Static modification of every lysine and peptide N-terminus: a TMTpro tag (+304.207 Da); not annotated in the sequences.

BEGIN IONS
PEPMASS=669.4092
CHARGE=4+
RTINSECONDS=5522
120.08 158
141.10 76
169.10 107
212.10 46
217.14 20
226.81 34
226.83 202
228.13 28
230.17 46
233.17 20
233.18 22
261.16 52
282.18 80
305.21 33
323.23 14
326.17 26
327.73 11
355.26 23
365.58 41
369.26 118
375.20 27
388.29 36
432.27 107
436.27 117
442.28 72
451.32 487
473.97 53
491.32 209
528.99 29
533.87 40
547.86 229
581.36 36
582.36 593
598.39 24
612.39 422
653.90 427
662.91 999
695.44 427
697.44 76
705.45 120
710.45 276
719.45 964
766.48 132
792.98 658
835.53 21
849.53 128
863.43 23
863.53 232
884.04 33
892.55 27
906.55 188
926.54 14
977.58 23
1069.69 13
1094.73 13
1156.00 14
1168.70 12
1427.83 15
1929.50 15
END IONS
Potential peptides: {"KPFIETLFLNPALMK": "99%"}
PTMs: only the fixed ones | Theoretical neutral mass: 2673.6113 Da | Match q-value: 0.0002 | Source protein: MFS transporter (Bd2185, Q6ML38) | Location: 111-125
Peak identities:
- 662.91: b6++
- 719.45: b7++
- 792.98: b8++
- 582.36: y2+
- 451.32: y1+
- 653.90: b6-H2O++
- 695.44: y3+
- 612.39: b5++
- 710.45: b7-H2O++
- 863.53: y5+
- 547.86: b4++
- 491.32: b3++
- 906.55: b10++
- 120.08: imm F
- 766.48: y4+
- 849.53: b9++
- 369.26: b1++
- 432.27: y5++
- 169.10: int PA
- 282.18: int PAL
- 141.10: int PA-CO
- 261.16: int FI
- 212.10: int NP
- 305.21: intact tag
- 228.13: int LN
- 375.20: int FLN
- 977.58: y6+
- 233.17: int FI-CO

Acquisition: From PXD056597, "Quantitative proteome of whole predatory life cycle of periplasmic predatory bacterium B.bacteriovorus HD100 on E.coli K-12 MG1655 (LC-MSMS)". Sample organism: Bdellovibrio bacteriovorus HD100. Conditions of this sample: strain: HD100 and K-12 MG1655; material: cell pellet; genotype: wild type; medium: Ca/HEPES buffer. Proteolysis was carried out with trypsin. The measurements were made on Orbitrap Fusion Lumos.